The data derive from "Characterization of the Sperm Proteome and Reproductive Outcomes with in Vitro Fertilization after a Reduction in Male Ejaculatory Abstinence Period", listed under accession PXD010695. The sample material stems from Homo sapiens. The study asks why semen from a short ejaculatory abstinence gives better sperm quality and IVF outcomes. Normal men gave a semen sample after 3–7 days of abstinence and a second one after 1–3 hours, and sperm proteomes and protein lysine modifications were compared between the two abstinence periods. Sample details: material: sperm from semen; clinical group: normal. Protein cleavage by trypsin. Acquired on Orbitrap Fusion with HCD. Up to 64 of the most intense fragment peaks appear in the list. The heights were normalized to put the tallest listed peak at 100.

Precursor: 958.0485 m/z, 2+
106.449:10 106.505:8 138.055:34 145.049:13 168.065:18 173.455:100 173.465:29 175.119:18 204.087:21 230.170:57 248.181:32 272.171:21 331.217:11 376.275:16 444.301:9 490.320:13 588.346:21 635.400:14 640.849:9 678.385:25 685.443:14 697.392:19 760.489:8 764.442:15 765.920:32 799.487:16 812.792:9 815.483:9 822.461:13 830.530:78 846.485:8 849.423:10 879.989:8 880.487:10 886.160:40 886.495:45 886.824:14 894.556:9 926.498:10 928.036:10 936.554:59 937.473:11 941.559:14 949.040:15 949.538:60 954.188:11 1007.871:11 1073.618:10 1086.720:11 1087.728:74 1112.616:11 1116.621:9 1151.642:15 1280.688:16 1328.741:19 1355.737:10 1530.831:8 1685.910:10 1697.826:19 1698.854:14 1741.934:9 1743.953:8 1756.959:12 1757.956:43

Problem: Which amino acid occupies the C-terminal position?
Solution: R, arginine.

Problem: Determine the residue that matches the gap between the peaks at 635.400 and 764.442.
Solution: Observed 129.042, residue mass 129.043, matched to glutamate (E).

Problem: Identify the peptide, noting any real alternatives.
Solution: [+229.1629]-SANK[+229.1629]YEEIHLPR
Match confidence: 0.99
Competing matches: none found

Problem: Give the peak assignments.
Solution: 175.119 is y1, 272.171 is y2, 635.400 is y5, 764.442 is y6, 1151.642 is b6, 1280.688 is b7, 640.849 is b7²⁺, 697.392 is b8²⁺, 1530.831 is b9, 765.920 is b9²⁺, 822.461 is b10²⁺, 949.040 is precursor-H2O²⁺, 949.538 is precursor-NH3²⁺, 230.170 is whole tag